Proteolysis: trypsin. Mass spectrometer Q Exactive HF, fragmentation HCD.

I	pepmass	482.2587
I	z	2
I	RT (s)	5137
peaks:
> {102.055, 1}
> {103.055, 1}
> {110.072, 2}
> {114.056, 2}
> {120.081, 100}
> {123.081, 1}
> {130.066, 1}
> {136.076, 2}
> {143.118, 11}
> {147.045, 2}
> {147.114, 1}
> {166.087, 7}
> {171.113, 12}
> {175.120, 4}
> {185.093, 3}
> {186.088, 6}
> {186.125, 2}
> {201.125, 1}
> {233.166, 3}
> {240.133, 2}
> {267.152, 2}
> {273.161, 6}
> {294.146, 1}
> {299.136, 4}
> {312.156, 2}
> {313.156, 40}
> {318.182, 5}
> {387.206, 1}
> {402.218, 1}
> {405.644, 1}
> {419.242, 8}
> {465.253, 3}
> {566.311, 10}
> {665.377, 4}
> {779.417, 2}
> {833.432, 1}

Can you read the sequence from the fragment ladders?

Precursor (2+) at m/z 482.2587: neutral mass 962.503 Da.

y-ion ladder, read starting at the C-terminus, from H2O plus a proton (19.018):
y1 175.120: +156.102 = R
y3 419.242: +244.122 = possibly F + P, or L/I + M
y4 566.311: +147.069 = F
y5 665.377: +99.066 = V
y6 779.417: +114.040 = N
MH+ exceeds the last y ion by 184.09, corresponding to possibly P + S

The b ladder begins at 1.007 (a proton) and is read from the N-terminus:
b1 114.056: +113.049 = A with the terminal +42.01
b2 185.093: +71.037 = A
b3 299.136: +114.043 = N

The steps fix (ac)-AANVF[244.122]R, where a mass stands for residues that they leave open.

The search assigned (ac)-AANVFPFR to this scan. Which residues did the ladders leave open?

The gap of 244.122 is PF, calculated 244.121.
Whole peptide: calculated 962.497 Da, measured 962.503.

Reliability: secure, 99%
Peak identities:
175.120  y1
419.242  y3
566.311  y4
665.377  y5
779.417  y6
114.056  b1
185.093  b2
299.136  b3
402.218  y3-NH3
833.432  y7-NH3
186.088  internal-AN
120.081  imm. F